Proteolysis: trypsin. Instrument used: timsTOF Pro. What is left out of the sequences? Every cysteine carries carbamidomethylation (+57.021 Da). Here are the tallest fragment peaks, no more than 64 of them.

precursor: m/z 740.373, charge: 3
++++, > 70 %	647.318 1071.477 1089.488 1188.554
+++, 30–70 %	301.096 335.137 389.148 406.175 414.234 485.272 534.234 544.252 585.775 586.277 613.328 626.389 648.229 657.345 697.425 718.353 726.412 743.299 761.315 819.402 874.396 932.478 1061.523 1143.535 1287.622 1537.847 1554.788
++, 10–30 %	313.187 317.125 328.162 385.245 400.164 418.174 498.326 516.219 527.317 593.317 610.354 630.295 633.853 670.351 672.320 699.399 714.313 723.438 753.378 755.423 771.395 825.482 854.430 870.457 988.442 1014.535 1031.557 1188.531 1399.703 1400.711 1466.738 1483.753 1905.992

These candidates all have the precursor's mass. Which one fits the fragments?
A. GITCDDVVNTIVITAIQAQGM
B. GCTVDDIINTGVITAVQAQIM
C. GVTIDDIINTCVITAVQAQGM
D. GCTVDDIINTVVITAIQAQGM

D
How many b and y ions does each candidate match? 12 for A, 6 for B, 3 for C and 17 for D.

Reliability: confident, 99%
Annotated peaks:
301.096,b3-H2O
313.187,int(AIQ)
317.125,y3-H2O
328.162,int(QAQ)
335.137,y3
385.245,int(VITA)
389.148,y4-NH3
400.164,b4-H2O
406.175,y4
414.234,int(NTVV)
418.174,b4
534.234,y5
630.295,y6-NH3
647.318,y6
648.229,b6
718.353,y7
743.299,b7-H2O
761.315,b7
819.402,y8
874.396,b8
932.478,y9
988.442,b9
1014.535,y10-NH3
1031.557,y10
1071.477,b10-H2O
1089.488,b10
1188.554,b11
1287.622,b12
1400.711,b13
1483.753,b14-H2O
1554.788,b15-H2O